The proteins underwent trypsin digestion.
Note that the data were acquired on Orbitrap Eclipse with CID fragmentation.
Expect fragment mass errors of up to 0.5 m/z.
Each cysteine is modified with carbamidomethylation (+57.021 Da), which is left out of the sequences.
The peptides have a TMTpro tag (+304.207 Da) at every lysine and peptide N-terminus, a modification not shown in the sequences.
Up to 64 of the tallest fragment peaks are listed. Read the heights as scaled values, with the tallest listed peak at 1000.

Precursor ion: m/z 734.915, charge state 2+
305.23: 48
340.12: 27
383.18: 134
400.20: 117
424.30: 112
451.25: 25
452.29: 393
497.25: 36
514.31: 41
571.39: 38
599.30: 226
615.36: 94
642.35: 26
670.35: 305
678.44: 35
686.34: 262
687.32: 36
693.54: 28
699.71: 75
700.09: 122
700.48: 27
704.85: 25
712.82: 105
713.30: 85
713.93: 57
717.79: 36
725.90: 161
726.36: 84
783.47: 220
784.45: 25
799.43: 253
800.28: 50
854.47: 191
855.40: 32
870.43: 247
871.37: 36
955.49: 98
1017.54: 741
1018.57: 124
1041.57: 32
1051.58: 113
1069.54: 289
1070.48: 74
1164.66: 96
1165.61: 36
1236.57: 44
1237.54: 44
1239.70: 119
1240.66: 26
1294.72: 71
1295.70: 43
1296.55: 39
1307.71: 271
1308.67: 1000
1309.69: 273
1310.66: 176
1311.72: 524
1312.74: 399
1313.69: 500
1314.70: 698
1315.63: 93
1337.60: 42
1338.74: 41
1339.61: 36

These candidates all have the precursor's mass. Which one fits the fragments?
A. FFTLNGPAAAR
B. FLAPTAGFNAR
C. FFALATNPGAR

FFALATNPGAR, candidate C.

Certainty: almost certain, 99%
Fragment annotation: 400.20: y4, 514.31: y5, 615.36: y6, 686.34: y7, 799.43: y8, 870.43: y9, 1017.54: y10, 452.29: b1, 599.30: b2, 670.35: b3, 783.47: b4, 854.47: b5, 955.49: b6, 1069.54: b7, 1294.72: b10, 383.18: y4-NH3, 497.25: y5-NH3, 1051.58: b7-H2O, 424.30: a1, 571.39: a2, 642.35: a3, 1041.57: a7, 725.90: precursor-H2O^2, 687.32: y7 M+1, 784.45: b4 M+1, 800.28: y8 M+1, 855.40: b5 M+1, 871.37: y9 M+1, 1018.57: y10 M+1, 1070.48: b7 M+1, 1295.70: b10 M+1